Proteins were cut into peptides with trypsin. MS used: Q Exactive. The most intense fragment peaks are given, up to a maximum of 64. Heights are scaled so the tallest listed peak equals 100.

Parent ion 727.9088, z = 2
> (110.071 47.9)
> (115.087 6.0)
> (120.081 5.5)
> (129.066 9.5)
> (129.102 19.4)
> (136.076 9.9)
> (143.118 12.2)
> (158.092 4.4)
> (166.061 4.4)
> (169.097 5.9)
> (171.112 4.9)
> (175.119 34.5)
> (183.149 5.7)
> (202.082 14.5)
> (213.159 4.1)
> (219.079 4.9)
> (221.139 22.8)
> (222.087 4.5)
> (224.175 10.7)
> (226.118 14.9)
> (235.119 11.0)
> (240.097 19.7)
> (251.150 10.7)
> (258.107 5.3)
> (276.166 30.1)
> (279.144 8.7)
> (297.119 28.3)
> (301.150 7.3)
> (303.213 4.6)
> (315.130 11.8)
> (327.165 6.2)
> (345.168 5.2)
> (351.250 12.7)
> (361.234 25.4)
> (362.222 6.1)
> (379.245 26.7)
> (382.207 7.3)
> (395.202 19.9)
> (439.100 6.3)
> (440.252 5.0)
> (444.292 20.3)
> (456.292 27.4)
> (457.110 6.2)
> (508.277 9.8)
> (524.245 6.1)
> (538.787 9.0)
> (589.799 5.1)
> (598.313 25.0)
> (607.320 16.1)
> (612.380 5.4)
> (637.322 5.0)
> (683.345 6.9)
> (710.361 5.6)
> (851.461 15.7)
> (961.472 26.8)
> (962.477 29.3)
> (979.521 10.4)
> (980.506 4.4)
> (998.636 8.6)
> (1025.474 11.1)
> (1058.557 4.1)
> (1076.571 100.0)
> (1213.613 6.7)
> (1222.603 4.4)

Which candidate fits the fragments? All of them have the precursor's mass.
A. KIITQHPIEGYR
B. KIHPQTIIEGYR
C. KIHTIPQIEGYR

Candidate B. Matched b and y fragment ions: 6 for A, 11 for B and 9 for C.

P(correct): 0.99
Assigned peaks:
110.071,imm H
136.076,imm Y
158.092,y1-NH3
175.119,y1
224.175,b2-H2O
226.118,int. PQ
235.119,int. HP
251.150,int. IH
327.165,int. PQT
351.250,a3
361.234,b3-H2O
362.222,b3-NH3
379.245,b3
395.202,y3
440.252,int. PQTI
524.245,y4
538.787,y9^2
598.313,y10-H2O^2
607.320,y10^2
637.322,y5
851.461,y7
962.477,y8-NH3
979.521,y8
1058.557,y9-H2O
1076.571,y9
1213.613,y10